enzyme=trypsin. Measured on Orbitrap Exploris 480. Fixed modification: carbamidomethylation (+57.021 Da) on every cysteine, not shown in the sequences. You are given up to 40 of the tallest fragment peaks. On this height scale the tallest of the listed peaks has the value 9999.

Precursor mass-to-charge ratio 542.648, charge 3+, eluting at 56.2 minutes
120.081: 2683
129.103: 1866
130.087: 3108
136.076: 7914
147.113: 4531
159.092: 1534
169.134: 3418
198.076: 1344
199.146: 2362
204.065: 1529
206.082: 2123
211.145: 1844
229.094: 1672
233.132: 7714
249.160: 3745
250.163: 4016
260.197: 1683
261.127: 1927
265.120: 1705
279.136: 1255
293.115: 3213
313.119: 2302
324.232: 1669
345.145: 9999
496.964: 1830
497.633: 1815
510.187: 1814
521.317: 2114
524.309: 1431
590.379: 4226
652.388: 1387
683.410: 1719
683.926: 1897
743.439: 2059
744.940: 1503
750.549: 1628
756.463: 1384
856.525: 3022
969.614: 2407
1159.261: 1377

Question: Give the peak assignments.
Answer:
147.113 → y1
260.197 → y2
743.439 → y6
856.525 → y7
969.614 → y8
590.379 → y10^2
683.410 → y12^2
261.127 → b2
129.103 → y1-H2O
130.087 → y1-NH3
233.132 → a2
521.317 → parent-CH4SO^3

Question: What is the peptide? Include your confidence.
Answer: M(ox)IGEPLLITRPEIK
Confidence: 99%

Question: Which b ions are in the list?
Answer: b2.

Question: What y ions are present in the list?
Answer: y1, y2, y6, y7, y8, y10 and y12.